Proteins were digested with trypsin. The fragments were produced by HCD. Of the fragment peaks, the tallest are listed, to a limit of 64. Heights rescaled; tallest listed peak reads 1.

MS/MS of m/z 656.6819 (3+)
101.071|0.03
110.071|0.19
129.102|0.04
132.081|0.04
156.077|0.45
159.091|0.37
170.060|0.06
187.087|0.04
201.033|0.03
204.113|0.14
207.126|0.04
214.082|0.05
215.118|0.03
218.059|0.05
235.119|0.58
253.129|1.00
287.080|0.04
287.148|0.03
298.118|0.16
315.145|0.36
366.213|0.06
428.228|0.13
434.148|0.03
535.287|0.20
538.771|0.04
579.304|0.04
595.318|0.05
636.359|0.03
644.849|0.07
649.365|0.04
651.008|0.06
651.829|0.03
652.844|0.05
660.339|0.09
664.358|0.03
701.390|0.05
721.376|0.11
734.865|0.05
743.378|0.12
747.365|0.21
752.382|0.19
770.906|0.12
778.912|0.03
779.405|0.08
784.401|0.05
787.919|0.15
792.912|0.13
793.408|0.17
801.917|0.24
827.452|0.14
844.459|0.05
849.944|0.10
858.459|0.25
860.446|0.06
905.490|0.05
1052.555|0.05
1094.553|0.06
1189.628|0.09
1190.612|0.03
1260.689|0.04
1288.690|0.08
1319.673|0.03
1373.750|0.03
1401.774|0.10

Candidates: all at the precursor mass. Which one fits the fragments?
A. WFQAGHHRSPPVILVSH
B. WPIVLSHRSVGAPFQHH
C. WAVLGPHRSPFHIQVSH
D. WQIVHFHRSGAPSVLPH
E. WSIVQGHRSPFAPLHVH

D = WQIVHFHRSGAPSVLPH. Matched b and y ions per candidate: 1 for A, 1 for B, 2 for C, 16 for D and 1 for E.

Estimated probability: 99%
Ion assignments: 156.077 is y1, 253.129 is y2, 366.213 is y3, 649.365 is y6, 652.844 is y12++, 721.376 is y13++, 770.906 is y14++, 827.452 is y15++, 315.145 is b2, 428.228 is b3, 664.358 is b5, 1319.673 is b11, 660.339 is b11++, 752.382 is b13++, 801.917 is b14++, 858.459 is b15++, 235.119 is y2-H2O, 298.118 is b2-NH3, 793.408 is b6-H2O, 651.829 is b11-NH3++, 743.378 is b13-H2O++, 792.912 is b14-H2O++, 849.944 is b15-NH3++, 287.148 is a2, 636.359 is a5, 651.008 is parent-NH3+++, 101.071 is Imm-Q, 110.071 is Imm-H, 159.091 is Imm-W